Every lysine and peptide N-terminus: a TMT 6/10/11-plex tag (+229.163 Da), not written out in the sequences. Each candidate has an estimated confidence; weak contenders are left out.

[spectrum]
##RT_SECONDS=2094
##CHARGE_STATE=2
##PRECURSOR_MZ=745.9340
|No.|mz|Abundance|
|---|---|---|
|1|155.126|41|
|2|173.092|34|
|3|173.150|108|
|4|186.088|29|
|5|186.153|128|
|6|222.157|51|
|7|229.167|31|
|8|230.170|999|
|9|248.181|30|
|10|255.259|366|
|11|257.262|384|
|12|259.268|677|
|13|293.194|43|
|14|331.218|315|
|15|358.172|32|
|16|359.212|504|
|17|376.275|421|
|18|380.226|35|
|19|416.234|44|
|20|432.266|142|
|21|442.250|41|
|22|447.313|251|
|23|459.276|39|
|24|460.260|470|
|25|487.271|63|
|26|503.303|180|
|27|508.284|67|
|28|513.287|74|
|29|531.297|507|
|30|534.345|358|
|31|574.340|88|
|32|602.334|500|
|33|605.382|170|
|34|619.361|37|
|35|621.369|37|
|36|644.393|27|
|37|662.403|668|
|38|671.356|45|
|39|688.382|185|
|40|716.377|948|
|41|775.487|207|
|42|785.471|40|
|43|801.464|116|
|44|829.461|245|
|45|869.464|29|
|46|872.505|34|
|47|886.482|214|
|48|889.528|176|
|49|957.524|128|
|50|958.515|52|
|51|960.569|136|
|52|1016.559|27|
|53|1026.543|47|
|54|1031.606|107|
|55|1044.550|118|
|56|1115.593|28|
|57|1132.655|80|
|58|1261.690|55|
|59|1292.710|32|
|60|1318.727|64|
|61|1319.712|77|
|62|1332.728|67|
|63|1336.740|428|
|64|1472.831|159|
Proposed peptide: ETAANIGASAK
Conf.: confident, 99%
Modifications: only the fixed ones
Calculated mass: 1489.8506 Da
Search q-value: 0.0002
Observed mass: 1489.853 Da
Order not fixed by the main ion series: none
Fragment matches: 376.275 (y1); 447.313 (y2); 534.345 (y3); 605.382 (y4); 662.403 (y5); 775.487 (y6); 889.528 (y7); 960.569 (y8); 1031.606 (y9); 1132.655 (y10); 359.212 (b1); 460.260 (b2); 531.297 (b3); 602.334 (b4); 716.377 (b5); 829.461 (b6); 886.482 (b7); 957.524 (b8); 1044.550 (b9); 1115.593 (b10); 644.393 (y5-H2O); 872.505 (y7-NH3); 442.250 (b2-H2O); 513.287 (b3-H2O); 869.464 (b7-NH3); 1026.543 (b9-H2O); 331.218 (a1); 432.266 (a2); 503.303 (a3); 574.340 (a4); 688.382 (a5); 801.464 (a6); 1016.559 (a9); 173.092 (internal-TA); 186.088 (internal-AN); 358.172 (internal-TAAN); 230.170 (whole tag)

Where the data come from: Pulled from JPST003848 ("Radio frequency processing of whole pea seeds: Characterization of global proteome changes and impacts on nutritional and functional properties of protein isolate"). In terms of species, the sample is from Lathyrus oleraceus subsp. oleraceus. Sample conditions: material: seed protein isolate. The digest was prepared with trypsin. Spectra were acquired on Q Exactive.